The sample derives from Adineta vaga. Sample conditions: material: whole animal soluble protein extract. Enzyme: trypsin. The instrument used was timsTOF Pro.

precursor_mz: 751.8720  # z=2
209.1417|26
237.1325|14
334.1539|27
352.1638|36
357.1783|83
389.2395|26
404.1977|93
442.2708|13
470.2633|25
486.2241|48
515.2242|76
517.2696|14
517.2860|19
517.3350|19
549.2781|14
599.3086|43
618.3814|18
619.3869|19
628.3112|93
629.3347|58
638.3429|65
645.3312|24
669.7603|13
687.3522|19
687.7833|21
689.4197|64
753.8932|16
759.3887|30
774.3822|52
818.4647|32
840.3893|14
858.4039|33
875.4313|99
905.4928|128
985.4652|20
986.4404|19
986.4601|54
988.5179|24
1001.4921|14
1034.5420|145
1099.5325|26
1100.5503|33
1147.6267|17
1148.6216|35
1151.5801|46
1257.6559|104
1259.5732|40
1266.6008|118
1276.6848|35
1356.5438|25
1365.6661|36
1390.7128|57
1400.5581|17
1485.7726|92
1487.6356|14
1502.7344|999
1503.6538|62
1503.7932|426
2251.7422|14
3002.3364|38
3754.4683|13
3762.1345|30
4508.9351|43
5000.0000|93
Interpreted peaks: 404.1977: y3 +C[Carbamidomethyl]PK, 517.2860: y4 +I, 645.3312: y5 +Q, 774.3822: y6 +E, 875.4313: y7 +T, 988.5179: y8 +I, 1151.5801: y9 +Y, 1266.6008: y10 +D, 1365.6661: y11 +V, 237.1325: b2 +HV, 352.1638: b3 +D, 515.2242: b4 +Y, 628.3112: b5 +I, 858.4039: b7 +TE, 986.4601: b8 +Q, 1099.5325: b9 +I, 1259.5732: b10 +C[Carbamidomethyl], 334.1539: b3-H2O, 840.3893: b7-H2O, 209.1417: a2, 1502.7344: parent
Suggested sequence: HVDYITEQIC[Carbamidomethyl]PK
ID confidence: high
Modified residues: carbamidomethylation on C10
Elemental formula: C66H103N17O21S
Calculated monoisotopic mass: 1501.7235 Da
Mass error: +3.9 ppm
Intensity explained: 48%
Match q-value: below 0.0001
Neutral mass: 1501.729 Da
Order not fixed by the main ion series: P11-K12
Likely interfering peptide: LDQLESEATKLEK, 2+, precursor 752.40. Ions: 357.1783: b3, 389.2395: y3, 470.2633: b4, 517.3350: y4, 599.3086: b5, 618.3814: y5, 689.4197: y6, 818.4647: y7, 905.4928: y8, 1034.5420: y9, 1147.6267: y10, 1390.7128: y12